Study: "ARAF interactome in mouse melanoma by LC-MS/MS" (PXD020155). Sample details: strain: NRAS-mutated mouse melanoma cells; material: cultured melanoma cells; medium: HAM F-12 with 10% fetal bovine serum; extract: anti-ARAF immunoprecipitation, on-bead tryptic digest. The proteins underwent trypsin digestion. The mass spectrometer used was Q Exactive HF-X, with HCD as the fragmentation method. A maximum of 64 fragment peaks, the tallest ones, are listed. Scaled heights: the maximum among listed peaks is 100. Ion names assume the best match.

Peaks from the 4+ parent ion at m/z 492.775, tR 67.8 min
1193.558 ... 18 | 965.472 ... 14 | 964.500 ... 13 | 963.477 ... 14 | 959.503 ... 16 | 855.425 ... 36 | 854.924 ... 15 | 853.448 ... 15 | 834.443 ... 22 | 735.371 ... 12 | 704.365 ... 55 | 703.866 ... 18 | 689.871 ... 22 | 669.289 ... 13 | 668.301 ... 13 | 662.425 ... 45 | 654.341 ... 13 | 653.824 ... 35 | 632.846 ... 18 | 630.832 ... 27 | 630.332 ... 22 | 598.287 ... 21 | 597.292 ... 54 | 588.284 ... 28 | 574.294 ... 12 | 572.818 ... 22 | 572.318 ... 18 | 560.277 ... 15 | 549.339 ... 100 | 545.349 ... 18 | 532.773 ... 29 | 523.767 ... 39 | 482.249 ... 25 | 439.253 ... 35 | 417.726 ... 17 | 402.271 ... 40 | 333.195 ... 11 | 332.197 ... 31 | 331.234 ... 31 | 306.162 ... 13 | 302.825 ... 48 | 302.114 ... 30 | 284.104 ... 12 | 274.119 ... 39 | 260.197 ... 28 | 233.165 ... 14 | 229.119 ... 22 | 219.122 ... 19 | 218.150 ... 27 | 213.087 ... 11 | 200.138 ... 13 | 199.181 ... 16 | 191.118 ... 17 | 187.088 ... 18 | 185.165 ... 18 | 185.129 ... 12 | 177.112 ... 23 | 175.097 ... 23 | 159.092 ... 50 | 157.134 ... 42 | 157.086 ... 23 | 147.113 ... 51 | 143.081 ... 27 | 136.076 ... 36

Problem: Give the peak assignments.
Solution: 136.076 (imm(Y)); 147.113 (y1+); 157.134 (internal AL-CO); 185.129 (internal AL); 200.138 (b2+); 218.150 (y2+); 229.119 (internal VE); 331.234 (y3+); 332.197 (internal IFA); 402.271 (y4+); 417.726 (b7++); 482.249 (b8++); 523.767 (b9-H2O++); 532.773 (b9++); 549.339 (y5+); 572.318 (b5+); 588.284 (b10-H2O++); 597.292 (b10++); 653.824 (b11++); 662.425 (y6+); 735.371 (b6+); 834.443 (b7+); 963.477 (b8+)

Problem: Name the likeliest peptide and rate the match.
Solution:
1. KARESYVETELIFALAK	confident, 99%

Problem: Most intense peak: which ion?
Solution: What appears at m/z 549.339 is y5+, namely the last 5 residues (FALAK), charge 1+.

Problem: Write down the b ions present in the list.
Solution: b2, b5, b6, b7, b8, b9, b10 and b11.